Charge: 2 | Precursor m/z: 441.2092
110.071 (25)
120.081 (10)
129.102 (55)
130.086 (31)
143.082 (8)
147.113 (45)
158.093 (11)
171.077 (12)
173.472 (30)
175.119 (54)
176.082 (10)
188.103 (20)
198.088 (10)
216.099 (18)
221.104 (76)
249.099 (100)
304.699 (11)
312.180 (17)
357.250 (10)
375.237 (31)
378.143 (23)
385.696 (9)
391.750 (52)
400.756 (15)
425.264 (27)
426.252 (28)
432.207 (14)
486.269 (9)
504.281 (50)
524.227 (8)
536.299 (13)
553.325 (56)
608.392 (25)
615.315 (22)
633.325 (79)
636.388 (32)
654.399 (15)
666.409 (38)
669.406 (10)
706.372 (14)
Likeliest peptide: (pyro)-QHEESLR, 50%; or (pyro)-QHEESIR, 50%
These differ only by I and L, which have the same mass.
Observed mass: 880.404 Da
Marked peaks (best match):
* 110.07 = imm(H)
* 158.09 = y1-17
* 175.12 = y1
* 221.10 = a2
* 249.10 = b2
* 375.24 = y3
* 378.14 = b3
* 385.70 = y6(2+)
* 432.21 = p-18(2+)
* 486.27 = y4-18
* 504.28 = y4
* 615.32 = y5-18
* 633.33 = y5

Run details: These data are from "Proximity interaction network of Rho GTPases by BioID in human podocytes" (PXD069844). In terms of species, the sample is from Homo sapiens. Sample details: material: immortalized podocytes, streptavidin pulldown; treatment: BioID bait Rac1; genotype: wild type. Proteins were cut into peptides with trypsin. Mass spectrometer: Orbitrap Fusion.